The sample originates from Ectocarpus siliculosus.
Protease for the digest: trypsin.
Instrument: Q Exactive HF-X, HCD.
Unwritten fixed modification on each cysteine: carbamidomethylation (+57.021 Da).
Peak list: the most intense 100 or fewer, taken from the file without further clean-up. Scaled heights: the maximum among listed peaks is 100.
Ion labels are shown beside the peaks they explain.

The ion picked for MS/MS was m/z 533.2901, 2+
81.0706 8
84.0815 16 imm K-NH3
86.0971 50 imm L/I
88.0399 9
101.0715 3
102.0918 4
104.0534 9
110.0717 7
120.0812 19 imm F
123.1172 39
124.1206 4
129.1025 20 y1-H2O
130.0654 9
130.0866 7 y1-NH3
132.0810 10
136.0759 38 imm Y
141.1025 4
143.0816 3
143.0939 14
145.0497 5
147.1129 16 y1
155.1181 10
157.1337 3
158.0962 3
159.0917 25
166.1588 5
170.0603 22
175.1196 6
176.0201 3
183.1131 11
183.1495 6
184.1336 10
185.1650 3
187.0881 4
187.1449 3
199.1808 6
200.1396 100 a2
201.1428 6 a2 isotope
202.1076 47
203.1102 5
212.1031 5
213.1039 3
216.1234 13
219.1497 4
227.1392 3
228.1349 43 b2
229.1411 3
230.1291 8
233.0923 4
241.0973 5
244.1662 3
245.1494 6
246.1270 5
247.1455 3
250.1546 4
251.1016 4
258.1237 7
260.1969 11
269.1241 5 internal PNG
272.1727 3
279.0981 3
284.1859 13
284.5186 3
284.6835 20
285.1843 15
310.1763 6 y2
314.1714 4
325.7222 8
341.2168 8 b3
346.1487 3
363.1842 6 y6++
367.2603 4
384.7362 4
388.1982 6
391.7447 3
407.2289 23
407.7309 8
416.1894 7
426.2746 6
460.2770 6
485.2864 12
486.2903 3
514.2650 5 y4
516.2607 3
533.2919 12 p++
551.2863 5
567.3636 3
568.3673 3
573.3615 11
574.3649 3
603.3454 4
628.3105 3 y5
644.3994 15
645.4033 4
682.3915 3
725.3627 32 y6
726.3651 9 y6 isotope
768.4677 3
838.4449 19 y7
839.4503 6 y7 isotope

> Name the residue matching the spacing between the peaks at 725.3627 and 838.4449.
The peaks are 113.0822 apart, matching leucine or isoleucine (L/I) with residue mass 113.0841.

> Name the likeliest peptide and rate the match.
  NILPNGFYK: 99%

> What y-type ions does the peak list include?
y1, y2, y4, y5, y6 and y7.